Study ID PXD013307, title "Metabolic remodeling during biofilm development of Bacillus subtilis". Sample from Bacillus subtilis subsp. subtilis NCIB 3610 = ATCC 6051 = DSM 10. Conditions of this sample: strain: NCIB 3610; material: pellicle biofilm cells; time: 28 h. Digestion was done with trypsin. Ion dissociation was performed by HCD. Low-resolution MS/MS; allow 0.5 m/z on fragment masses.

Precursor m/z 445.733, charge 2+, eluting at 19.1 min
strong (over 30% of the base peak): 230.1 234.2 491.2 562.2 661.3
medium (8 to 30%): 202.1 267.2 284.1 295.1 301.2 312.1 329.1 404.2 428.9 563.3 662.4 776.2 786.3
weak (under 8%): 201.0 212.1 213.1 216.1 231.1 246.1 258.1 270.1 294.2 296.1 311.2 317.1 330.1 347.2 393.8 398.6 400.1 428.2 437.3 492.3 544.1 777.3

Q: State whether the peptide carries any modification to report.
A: The answer is no.

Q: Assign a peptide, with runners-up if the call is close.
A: NDVASGISK
Certainty: secure, 99%
Also possible: -

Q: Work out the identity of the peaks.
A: 202.1 = a2, 212.1 = b2-H2O, 213.1 = b2-NH3, 216.1 = y2-H2O, 230.1 = b2, 234.2 = y2, 246.1 = y5++, 301.2 = a3, 311.2 = b3-H2O, 312.1 = b3-NH3, 329.1 = b3, 347.2 = y3, 400.1 = b4, 404.2 = y4, 491.2 = y5, 492.3 = y5 isotope, 562.2 = y6, 563.3 = y6 isotope, 661.3 = y7, 662.4 = y7 isotope, 776.2 = y8, 777.3 = y8 isotope

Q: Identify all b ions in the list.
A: b2, b3 and b4.

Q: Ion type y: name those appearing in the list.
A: y2, y3, y4, y5, y6, y7 and y8.

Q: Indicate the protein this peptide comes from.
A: Orotate phosphoribosyltransferase (pyrE, P25972), residues 54 to 62.

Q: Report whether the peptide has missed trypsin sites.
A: The peptide contains none.